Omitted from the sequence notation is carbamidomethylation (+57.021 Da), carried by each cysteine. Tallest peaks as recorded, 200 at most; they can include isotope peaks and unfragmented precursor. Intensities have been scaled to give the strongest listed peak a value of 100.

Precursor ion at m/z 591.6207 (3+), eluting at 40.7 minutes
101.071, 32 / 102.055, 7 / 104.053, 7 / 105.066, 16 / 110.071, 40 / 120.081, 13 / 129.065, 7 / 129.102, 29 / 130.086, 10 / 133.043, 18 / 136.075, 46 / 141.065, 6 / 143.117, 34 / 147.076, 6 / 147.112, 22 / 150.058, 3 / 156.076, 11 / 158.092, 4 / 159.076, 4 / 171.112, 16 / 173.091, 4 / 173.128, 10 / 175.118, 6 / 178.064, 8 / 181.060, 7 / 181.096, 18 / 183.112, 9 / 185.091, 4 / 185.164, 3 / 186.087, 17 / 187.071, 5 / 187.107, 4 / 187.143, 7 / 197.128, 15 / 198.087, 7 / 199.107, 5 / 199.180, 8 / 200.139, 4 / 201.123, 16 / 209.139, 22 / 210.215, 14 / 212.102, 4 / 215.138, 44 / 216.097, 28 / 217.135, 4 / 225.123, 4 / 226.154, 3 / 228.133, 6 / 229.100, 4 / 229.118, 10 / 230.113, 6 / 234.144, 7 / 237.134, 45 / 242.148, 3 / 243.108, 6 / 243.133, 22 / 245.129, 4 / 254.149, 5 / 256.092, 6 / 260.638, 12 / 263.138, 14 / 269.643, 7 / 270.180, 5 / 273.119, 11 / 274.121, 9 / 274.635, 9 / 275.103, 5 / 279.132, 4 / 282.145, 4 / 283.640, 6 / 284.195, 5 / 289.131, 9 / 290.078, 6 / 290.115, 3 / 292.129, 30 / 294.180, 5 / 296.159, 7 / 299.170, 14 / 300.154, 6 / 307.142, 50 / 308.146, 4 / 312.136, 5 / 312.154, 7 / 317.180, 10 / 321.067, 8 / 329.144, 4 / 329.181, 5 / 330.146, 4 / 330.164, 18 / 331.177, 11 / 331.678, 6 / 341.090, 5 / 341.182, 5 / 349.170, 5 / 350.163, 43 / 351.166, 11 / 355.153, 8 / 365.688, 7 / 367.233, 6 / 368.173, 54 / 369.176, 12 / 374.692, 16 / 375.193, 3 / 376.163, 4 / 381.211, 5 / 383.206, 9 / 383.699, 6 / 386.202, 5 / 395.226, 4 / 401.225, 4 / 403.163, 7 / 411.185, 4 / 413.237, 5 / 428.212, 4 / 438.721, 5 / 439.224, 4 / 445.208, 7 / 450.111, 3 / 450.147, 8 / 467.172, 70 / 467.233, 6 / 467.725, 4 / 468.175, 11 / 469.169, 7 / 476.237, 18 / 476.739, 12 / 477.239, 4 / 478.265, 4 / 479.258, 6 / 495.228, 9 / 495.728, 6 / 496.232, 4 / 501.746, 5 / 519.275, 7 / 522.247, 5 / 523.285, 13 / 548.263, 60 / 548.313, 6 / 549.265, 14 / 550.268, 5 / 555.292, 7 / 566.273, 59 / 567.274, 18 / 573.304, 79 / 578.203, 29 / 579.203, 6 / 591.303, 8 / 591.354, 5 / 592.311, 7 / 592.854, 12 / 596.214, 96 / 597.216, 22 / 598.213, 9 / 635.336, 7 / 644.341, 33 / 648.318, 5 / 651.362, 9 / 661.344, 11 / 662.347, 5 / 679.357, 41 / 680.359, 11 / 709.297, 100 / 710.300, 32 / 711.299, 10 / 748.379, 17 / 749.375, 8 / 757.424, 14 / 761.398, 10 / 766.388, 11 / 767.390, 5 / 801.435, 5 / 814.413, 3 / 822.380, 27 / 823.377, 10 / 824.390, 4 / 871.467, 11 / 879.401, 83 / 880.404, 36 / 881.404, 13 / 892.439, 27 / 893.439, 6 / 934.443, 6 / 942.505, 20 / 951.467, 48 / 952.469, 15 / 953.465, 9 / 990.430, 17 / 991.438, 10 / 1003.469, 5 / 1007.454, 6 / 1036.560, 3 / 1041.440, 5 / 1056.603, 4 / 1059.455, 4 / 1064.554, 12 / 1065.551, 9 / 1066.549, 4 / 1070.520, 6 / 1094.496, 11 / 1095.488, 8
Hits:
- HVMPTLSQGLIECCK 0.99
PTMs: only the fixed ones
Chemical formula: C74H125N21O23S3
Calculated monoisotopic mass: 1771.8419 Da
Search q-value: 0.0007
From protein: Adenylate kinase 7-like (LOC116302742, A0A6P8IMA0)
Location: 670-684
Observed mass: 1771.840 Da
Order taken from the database: H1-V2, P4-T5
Peaks accounted for:
y_5: 709.297
y_4: 596.214
y_7: 879.401
y_3: 467.172
b_5-H2O: 548.263
b_5: 566.273
b_3: 368.173
y_2: 307.142
b_9: 951.467
b_2: 237.134
int(TL): 215.138
b_3-H2O: 350.163
b_6: 679.357
imm. H: 110.071
y_7 isotope: 880.404
int(GL-CO): 143.117
imm. Q: 101.071
y_5 isotope: 710.300
y_4-H2O: 578.203
y_1-H2O: 129.102
int(SQ): 216.097
y_6: 822.380
a_2: 209.139
int(IE): 243.133
y_1: 147.112
y_4 isotope: 597.216
b_5 isotope: 567.274
b_9 2+: 476.237
int(PT-H2O): 181.096
imm. C(cam): 133.043
y_8-NH3: 990.430
int(QG): 186.087
b_7-H2O: 748.379
b_7-H2O 2+: 374.692
int(GL): 171.112
int(LS): 201.123
b_9 isotope: 952.469
int(TL-H2O): 197.128
b_5-H2O isotope: 549.265
int(QGL): 299.170
y_7 2nd isotope: 881.404
b_9 2+ isotope: 476.739
b_3 isotope: 369.176
b_10: 1064.554
b_6 isotope: 680.359
b_6-H2O: 661.344
b_6-H2O 2+: 331.177
b_3-H2O isotope: 351.166
y_3 isotope: 468.175
b_7: 766.388
int(SQG): 273.119
y_9: 1094.496
int(LS-CO): 173.128
y_6 isotope: 823.377
y_5 2nd isotope: 711.299
y_8-NH3 isotope: 991.438
y_1-NH3: 130.086
b_5-H2O 2+: 274.635
int(LS-H2O): 183.112
y_4 2nd isotope: 598.213
y_2-H2O: 289.131
a_6: 651.362
b_10 isotope: 1065.551
b_9 2nd isotope: 953.465
y_8-H2O 2+: 495.228
int(CC): 321.067
y_5 2+: 355.153
y_3-NH3: 450.147
int(SQ-H2O): 198.087
imm. M: 104.053
int(TL-CO): 187.143
imm. E: 102.055
int(IEC): 403.163
y_8: 1007.454
b_9-NH3: 934.443
b_7 2+: 383.699
y_4-H2O isotope: 579.203
y_8-H2O 2+ isotope: 495.728
b_6-H2O 2+ isotope: 331.678
int(EC): 290.078
b_5 2+: 283.640
b_9-H2O 2+: 467.233
int(GLI): 284.195
int(LSQ): 329.181
int(LSQG): 386.202
b_6-H2O isotope: 662.347
b_7 isotope: 767.390
int(GLIE): 413.237
b_8-H2O 2+: 438.721
int(PT): 199.107
int(MPT-H2O): 312.136
b_5-H2O 2nd isotope: 550.268
int(QG-CO): 158.092
y_8-H2O 2+ 2nd isotope: 496.232
b_9 2+ 2nd isotope: 477.239
y_2 isotope: 308.146
b_9-NH3 2+: 467.725
b_8-H2O 2+ isotope: 439.224
int(IE-H2O): 225.123
int(MPT): 330.146
int(MP): 229.100
b_10 2nd isotope: 1066.549
a_10: 1036.560
int(ECC): 450.111
y_2-NH3: 290.115
b_7-H2O 2+ isotope: 375.193

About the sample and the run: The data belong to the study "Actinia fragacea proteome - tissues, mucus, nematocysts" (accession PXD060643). The sample analysed here came from Actinia fragacea. The sample: extract: SDT buffer protein extract, trypsin digest. Enzymatic digestion was performed using trypsin. Fragment spectra were generated by HCD and measured on Q Exactive HF.